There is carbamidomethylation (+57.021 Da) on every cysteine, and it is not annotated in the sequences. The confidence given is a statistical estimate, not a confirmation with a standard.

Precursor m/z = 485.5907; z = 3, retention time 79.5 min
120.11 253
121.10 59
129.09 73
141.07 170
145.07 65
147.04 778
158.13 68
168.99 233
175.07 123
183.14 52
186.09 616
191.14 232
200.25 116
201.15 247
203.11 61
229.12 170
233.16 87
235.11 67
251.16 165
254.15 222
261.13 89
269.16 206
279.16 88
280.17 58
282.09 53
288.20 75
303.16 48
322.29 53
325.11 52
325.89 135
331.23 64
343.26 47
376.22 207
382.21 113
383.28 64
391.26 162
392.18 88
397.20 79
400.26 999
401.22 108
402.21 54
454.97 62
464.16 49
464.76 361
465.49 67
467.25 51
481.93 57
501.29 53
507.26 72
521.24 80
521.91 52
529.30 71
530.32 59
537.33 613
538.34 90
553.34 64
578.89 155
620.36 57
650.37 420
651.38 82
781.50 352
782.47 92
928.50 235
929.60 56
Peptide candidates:
1. ANIDIFMLHPAGR 99%
Mods: none
Chemical formula: C65H103N19O17S
Theoretical neutral mass: 1453.7500 Da
Explained intensity: 56%
Cleavages seen: 10 of 12
Observed mass: 1453.750 Da
Peak labels: 175.07 y1, 303.16 y3, 400.26 y4, 537.33 y5, 269.16 y5++, 650.37 y6, 325.89 y6++, 781.50 y7, 391.26 y7++, 928.50 y8, 464.76 y8++, 521.24 y9++, 578.89 y10++, 186.09 b2, 382.21 y4-H2O, 168.99 b2-NH3, 397.20 b4-NH3, 120.11 imm F, 401.22 y4 isotope, 538.34 y5 isotope, 651.38 y6 isotope, 782.47 y7 isotope, 929.60 y8 isotope

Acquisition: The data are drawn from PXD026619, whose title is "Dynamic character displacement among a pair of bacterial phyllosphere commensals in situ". Species in the dataset: Rhizobium sp. Leaf68 and Sphingomonas sp. Leaf257. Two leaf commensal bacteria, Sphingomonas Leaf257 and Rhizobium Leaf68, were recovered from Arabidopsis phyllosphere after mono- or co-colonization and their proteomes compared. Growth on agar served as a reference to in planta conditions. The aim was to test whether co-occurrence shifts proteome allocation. Enzyme: trypsin. Spectra from Orbitrap Fusion, fragmentation method HCD. Low-resolution MS/MS; allow 0.5 m/z on fragment masses.